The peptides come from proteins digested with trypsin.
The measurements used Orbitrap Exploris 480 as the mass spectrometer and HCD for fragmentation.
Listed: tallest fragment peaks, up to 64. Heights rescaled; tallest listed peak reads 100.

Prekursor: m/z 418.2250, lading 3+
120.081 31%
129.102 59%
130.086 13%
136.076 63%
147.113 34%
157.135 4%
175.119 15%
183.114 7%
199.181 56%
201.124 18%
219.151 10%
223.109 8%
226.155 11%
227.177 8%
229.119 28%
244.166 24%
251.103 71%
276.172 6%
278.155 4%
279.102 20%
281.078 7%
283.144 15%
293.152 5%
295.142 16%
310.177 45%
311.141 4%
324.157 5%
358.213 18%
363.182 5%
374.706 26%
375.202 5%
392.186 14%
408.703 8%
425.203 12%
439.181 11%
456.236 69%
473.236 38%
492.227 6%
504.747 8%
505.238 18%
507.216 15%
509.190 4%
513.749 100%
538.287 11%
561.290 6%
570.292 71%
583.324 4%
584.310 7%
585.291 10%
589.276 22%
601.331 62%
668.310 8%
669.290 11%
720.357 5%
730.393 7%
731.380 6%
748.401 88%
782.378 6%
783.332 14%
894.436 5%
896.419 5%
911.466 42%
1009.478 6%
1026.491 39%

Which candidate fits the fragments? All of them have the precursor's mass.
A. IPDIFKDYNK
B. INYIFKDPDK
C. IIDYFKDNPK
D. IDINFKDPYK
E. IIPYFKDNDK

C
Totals of matched b and y ions: 2 for A, 3 for B, 13 for C, 6 for D and 5 for E.

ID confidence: very strong
Ions assigned: 147.113 = y1, 244.166 = y2, 358.213 = y3, 473.236 = y4, 601.331 = y5, 748.401 = y6, 374.706 = y6 2+, 911.466 = y7, 456.236 = y7 2+, 1026.491 = y8, 513.749 = y8 2+, 570.292 = y9 2+, 227.177 = b2, 129.102 = y1-H2O, 130.086 = y1-NH3, 226.155 = y2-H2O, 583.324 = y5-H2O, 584.310 = y5-NH3, 730.393 = y6-H2O, 731.380 = y6-NH3, 894.436 = y7-NH3, 504.747 = y8-H2O 2+, 505.238 = y8-NH3 2+, 561.290 = y9-H2O 2+, 199.181 = a2, 201.124 = int(ID-CO), 229.119 = int(ID), 276.172 = int(FK), 283.144 = int(YF-CO), 311.141 = int(YF), 120.081 = imm(F), 136.076 = imm(Y)